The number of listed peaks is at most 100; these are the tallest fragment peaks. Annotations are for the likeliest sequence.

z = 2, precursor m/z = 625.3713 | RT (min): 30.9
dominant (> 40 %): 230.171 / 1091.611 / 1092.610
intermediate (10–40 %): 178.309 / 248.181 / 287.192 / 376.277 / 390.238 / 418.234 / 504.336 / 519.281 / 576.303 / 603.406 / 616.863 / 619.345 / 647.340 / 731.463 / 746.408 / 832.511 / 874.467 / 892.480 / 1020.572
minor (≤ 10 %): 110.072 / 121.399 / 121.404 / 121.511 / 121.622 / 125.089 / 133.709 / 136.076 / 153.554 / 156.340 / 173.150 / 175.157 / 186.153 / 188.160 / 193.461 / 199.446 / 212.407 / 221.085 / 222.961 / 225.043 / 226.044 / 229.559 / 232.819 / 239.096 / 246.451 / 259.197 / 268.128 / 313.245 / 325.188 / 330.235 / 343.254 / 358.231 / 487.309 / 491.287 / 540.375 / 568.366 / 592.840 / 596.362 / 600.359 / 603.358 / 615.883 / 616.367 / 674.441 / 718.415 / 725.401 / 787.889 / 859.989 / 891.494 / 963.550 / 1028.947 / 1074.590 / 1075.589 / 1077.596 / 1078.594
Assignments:
376.28,y1+
504.34,y2+
603.41,y3+
674.44,y4+
731.46,y5+
832.51,y6+
963.55,y7+
287.19,b1+
418.23,b2+
519.28,b3+
576.30,b4+
647.34,b5+
746.41,b6+
874.47,b7+
487.31,y2-NH3+
259.20,a1+
390.24,a2+
491.29,a3+
619.35,a5+
718.42,a6+
616.37,parent-H2O++
616.86,parent-NH3++
230.17,intact tag
Matches:
- [+229.1629]-GMTGAVQK[+229.1629] | 99%
PTMs: a TMT 6/10/11-plex tag on the N-terminus and a TMT 6/10/11-plex tag on K8
Elemental formula: C48[13C]8H98N12[15N]2O15S
Calculated monoisotopic mass: 1248.7266 Da
Error: +1.2 ppm
Matched intensity: 54%
Backbone bonds with an ion: 7 of 7
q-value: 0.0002
Observed mass: 1248.728 Da
Residues whose order the peaks leave open: none

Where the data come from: Sample from Arabidopsis thaliana. Conditions of this sample: strain: Col-4; material: seedlings; genotype: wild type; medium: half-strength Murashige and Skoog, 1% sucrose, agar; fraction: 5. Proteolysis was carried out with trypsin. The instrument in this experiment was Orbitrap Fusion Lumos; ions were fragmented by HCD.